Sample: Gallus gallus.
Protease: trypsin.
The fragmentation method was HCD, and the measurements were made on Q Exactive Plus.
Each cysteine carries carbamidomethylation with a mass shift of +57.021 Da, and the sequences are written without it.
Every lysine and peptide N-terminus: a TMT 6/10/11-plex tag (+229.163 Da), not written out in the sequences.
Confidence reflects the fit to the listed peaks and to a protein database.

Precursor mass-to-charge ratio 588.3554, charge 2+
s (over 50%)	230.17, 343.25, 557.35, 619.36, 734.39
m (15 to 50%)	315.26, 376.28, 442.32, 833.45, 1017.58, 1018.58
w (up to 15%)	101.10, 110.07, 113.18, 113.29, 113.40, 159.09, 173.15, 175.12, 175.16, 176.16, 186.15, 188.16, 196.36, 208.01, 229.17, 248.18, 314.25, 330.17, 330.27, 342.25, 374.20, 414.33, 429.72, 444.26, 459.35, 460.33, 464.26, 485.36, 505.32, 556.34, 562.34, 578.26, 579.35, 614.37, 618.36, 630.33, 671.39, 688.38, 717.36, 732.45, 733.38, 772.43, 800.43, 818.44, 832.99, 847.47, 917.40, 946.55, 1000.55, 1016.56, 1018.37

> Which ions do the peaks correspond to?
376.28 y1 +K
505.32 y2 +E
562.34 y3 +G
619.36 y4 +G
734.39 y5 +N(+0.98)
833.45 y6 +V
343.25 b1 +L
442.32 b2 +V
557.35 b3 +N(+0.98)
614.37 b4 +G
671.39 b5 +G
800.43 b6 +E
717.36 y5-NH3
315.26 a1
414.33 a2
772.43 a6
579.35 parent-H2O^2
230.17 tag ion

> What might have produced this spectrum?
LVN(+0.98)GGEK
ID confidence: 0.99
Alternatives: n/a

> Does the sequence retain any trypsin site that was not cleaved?
No missed sites.